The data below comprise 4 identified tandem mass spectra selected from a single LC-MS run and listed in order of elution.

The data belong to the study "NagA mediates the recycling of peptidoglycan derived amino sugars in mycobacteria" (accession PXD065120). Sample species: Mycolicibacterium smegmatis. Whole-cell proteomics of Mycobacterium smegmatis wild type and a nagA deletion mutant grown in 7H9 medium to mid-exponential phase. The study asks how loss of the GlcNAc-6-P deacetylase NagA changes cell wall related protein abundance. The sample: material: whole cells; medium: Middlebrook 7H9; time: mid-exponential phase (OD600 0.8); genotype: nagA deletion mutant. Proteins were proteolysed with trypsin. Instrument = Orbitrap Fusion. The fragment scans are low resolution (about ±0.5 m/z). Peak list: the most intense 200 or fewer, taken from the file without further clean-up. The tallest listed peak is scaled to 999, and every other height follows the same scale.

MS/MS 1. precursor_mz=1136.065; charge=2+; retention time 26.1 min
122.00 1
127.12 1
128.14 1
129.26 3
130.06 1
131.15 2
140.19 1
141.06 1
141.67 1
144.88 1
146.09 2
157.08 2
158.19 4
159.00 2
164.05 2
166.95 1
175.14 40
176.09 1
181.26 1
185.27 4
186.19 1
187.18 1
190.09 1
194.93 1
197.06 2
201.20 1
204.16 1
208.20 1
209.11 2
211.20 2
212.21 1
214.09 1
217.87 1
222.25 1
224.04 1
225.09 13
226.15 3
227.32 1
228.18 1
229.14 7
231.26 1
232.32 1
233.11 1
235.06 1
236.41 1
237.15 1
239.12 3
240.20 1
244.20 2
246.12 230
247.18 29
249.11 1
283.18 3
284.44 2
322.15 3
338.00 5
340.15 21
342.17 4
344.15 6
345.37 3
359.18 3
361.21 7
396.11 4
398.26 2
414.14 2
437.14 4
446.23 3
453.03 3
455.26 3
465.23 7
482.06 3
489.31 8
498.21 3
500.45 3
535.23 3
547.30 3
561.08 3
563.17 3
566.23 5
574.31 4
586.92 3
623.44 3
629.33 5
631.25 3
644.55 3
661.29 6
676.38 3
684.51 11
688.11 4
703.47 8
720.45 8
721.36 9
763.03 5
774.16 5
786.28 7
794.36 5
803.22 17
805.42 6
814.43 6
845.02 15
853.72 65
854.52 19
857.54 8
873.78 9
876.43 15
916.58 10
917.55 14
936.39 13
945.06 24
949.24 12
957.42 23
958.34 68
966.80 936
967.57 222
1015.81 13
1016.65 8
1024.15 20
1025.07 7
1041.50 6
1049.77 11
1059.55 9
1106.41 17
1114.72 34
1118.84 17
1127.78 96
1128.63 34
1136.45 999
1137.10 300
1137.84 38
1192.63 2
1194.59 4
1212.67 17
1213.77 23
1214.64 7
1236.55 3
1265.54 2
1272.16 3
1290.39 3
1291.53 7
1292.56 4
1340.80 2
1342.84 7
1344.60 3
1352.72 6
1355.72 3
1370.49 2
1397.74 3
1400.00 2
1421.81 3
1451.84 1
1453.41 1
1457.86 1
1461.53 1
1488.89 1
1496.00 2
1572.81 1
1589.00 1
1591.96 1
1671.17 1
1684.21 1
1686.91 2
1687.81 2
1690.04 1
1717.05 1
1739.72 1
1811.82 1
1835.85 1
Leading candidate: SHDPETHVRPQINVATQDAR 90%
Calculated monoisotopic mass: 2270.1152 Da
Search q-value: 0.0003
Protein match: Galactofuranosyltransferase GlfT2 (glfT2, A0R628)
Protein positions: 545-564
Protein's organism: Mycolicibacterium smegmatis
Measured neutral mass: 2270.115 Da
Matched peaks:
966.80  y17++
246.12  y2
853.72  y15++
175.14  y1
957.42  y17-H2O++
340.15  b3
1024.15  y18++

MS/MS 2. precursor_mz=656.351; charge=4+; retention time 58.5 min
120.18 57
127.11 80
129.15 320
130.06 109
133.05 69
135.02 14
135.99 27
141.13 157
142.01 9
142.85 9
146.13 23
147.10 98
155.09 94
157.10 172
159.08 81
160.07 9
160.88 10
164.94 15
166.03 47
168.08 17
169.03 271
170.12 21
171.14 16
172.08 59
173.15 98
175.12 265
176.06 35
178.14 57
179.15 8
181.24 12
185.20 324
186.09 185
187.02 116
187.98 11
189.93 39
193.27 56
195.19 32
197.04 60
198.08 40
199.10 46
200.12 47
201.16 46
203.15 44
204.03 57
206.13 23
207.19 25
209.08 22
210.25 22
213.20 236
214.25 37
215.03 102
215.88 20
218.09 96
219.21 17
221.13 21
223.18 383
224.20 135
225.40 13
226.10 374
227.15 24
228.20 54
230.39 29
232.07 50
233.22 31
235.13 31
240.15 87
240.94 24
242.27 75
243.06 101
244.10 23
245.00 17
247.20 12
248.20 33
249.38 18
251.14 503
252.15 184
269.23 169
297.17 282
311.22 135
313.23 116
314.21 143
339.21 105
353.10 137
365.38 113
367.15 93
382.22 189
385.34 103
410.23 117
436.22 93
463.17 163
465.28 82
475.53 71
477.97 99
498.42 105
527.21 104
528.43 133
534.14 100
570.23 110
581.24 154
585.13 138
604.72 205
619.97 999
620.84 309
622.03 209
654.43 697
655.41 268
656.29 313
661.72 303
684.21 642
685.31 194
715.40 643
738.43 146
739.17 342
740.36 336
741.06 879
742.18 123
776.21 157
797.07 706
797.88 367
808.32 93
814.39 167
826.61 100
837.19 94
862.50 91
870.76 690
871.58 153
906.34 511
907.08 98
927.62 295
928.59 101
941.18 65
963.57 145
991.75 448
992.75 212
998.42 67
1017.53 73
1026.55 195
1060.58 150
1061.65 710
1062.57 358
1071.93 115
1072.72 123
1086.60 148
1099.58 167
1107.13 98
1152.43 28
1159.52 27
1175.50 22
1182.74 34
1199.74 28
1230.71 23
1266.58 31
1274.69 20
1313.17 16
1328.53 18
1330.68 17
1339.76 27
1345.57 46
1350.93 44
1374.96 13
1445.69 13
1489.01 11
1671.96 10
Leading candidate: AGPALAC(cam)GNAFILKPSERDPSVPVR 99%
Calculated monoisotopic mass: 2621.3748 Da
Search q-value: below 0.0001
Protein match: methylmalonate-semialdehyde dehydrogenase (CoA acylating) (mmsA, I7F8Q0)
Protein positions: 161-185
Protein's organism: Mycolicibacterium smegmatis
Measured neutral mass: 2621.375 Da
Matched peaks:
619.97  b13-H2O++ or y11++
797.07  y14++
870.76  y15++
684.21  y12++
906.34  y16++
991.75  y18++
226.10  b3
129.15  b2
661.72  y18+++
927.62  b18++
297.17  b4
175.12  y1
157.10  y1-H2O
776.21  b16-H2O++ or y21+++
410.23  b5
1071.93  y19++
385.34  y7++
1107.13  y20++
120.18  Imm-F

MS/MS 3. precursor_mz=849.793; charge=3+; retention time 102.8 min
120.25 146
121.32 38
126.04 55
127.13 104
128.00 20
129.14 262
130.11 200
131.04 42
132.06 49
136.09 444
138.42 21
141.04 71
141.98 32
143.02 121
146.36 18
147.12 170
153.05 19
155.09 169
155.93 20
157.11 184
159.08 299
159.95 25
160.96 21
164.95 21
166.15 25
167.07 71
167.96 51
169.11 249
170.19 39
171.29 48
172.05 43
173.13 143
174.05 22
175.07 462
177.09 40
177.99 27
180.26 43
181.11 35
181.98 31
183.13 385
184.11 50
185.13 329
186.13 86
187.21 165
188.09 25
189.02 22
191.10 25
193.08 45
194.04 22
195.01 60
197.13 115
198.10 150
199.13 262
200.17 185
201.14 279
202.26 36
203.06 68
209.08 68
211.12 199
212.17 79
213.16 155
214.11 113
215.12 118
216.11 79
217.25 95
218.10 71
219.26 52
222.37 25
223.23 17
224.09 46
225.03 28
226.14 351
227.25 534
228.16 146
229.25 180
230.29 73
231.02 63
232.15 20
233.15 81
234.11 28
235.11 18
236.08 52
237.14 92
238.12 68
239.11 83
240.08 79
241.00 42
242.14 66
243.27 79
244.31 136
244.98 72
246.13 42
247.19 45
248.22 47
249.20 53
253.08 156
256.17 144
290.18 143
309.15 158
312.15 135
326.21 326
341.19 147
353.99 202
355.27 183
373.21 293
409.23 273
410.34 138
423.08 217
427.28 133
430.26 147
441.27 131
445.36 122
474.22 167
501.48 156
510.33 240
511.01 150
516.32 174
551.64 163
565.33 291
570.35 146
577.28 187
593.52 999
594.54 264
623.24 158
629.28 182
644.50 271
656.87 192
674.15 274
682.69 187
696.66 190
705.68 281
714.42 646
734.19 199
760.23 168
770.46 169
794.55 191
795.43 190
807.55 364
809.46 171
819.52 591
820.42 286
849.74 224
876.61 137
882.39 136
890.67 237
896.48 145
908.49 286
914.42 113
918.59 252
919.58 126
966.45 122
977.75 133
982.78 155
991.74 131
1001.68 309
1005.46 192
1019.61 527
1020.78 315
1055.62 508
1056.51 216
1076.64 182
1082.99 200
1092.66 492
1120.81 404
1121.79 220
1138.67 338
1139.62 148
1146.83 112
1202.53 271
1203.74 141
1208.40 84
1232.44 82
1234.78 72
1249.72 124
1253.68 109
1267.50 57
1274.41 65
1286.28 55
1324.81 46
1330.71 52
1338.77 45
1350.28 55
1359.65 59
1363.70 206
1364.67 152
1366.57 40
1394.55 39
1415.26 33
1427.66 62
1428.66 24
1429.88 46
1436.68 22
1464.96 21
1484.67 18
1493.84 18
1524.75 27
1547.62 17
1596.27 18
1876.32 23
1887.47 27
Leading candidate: LRLPIPEVTTPQM(ox)FTYQLLDR 99%
Calculated monoisotopic mass: 2546.3567 Da
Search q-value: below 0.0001
Protein match: Phosphate acetyltransferase (pta, I7FWZ7)
Protein positions: 356-376
Protein's organism: Mycolicibacterium smegmatis
Measured neutral mass: 2546.357 Da
Matched peaks:
593.52  b5
714.42  y11++
819.52  b7
1019.61  b9
1055.62  y8
175.07  y1
136.09  Imm-Y
1120.81  b10 or b19-H2O++
807.55  y6
1020.78  b9 isotope
1001.68  b9-H2O
908.49  y7
1202.53  y9
644.50  y5
594.54  b5 isotope
918.59  b8
510.33  b9++
1056.51  y8 isotope
1082.99  y18++
157.11  y1-H2O
355.27  a3
516.32  y4
120.25  Imm-F
290.18  y2
919.58  b8 isotope
242.14  a2
1427.66  y11
1330.71  y10
1428.66  y11 isotope

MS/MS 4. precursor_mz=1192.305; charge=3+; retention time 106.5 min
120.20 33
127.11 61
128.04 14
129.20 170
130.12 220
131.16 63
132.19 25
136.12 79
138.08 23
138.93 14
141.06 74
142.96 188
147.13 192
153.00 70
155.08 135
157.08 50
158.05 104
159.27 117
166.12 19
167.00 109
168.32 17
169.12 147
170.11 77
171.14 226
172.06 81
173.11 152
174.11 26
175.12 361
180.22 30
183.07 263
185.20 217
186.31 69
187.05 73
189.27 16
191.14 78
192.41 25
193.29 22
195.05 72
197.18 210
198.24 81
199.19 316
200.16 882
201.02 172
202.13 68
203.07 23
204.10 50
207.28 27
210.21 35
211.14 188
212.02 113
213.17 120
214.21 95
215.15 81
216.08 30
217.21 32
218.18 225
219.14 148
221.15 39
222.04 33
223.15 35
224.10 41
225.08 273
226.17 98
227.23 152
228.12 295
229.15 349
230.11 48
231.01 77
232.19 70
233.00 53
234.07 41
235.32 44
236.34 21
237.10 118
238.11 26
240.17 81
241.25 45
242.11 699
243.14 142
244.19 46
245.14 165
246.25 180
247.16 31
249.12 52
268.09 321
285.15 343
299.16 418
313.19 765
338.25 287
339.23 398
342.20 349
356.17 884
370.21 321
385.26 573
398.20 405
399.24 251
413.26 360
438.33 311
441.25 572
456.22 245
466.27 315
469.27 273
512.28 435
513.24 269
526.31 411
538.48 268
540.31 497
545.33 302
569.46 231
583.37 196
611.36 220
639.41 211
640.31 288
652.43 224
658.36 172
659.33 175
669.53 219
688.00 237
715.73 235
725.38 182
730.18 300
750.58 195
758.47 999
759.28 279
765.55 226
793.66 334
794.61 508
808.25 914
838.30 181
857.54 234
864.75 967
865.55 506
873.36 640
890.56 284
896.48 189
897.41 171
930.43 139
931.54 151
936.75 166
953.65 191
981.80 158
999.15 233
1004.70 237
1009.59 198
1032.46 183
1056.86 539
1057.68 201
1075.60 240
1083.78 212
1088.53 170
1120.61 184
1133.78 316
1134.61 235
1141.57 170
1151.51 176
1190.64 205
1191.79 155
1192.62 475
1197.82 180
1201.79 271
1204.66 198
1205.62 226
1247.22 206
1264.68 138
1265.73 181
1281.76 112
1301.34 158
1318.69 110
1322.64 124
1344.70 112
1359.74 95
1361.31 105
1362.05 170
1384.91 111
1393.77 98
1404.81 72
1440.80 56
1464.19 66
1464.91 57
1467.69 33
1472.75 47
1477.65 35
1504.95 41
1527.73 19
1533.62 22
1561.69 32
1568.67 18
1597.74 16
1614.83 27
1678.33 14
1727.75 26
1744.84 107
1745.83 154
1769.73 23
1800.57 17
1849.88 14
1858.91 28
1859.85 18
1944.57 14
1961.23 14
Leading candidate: AAVAAGAAGHIFNLGHGVLPATDPGIITDAVELVHSL 99%
Calculated monoisotopic mass: 3573.8944 Da
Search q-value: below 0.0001
Protein match: Uroporphyrinogen decarboxylase (hemE, A0QW23)
Protein positions: 317-353
Protein's organism: Mycolicibacterium smegmatis
Measured neutral mass: 3573.893 Da
Matched peaks:
758.47  b17++
864.75  b19++
808.25  b18++
356.17  y3
313.19  b4
242.11  b3
441.25  b6
1056.86  b23++
512.28  b7
413.26  a6
285.15  a4 or y5++
1133.78  b25++
228.12  y4++
640.31  b9
890.56  b11
999.15  b22++
1009.59  a12
583.37  b8
1151.51  b13
1088.53  y33+++
219.14  y2
1264.68  b14
1440.80  b16-H2O
224.10  b3-H2O
120.20  Imm-F
1614.83  b18